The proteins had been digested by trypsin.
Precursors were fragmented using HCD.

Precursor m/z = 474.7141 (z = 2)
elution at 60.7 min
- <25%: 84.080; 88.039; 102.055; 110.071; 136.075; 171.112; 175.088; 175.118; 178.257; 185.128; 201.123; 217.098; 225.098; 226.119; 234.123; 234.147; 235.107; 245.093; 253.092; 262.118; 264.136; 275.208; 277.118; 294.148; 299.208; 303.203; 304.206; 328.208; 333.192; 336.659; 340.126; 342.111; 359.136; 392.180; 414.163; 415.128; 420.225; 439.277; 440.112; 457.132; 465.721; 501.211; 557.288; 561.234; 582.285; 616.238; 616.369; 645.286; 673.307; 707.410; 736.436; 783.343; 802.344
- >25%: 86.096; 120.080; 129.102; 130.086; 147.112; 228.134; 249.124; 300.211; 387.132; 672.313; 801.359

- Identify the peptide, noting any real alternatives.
  FEDHSWK
Match probability: 0.99

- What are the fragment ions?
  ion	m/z
y1	147.112
y2	333.192
y3	420.225
y4	557.288
y5	672.313
y5(2+)	336.659
y6	801.359
b2	277.118
b5	616.238
y1-H2O	129.102
y1-NH3	130.086
y6-H2O	783.343
y6-H2O(2+)	392.180
a2	249.124
internal DHS	340.126
imm(K-NH3)	84.080
imm(D)	88.039
imm(E)	102.055
imm(H)	110.071
imm(F)	120.080

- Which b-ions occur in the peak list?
  b2 and b5.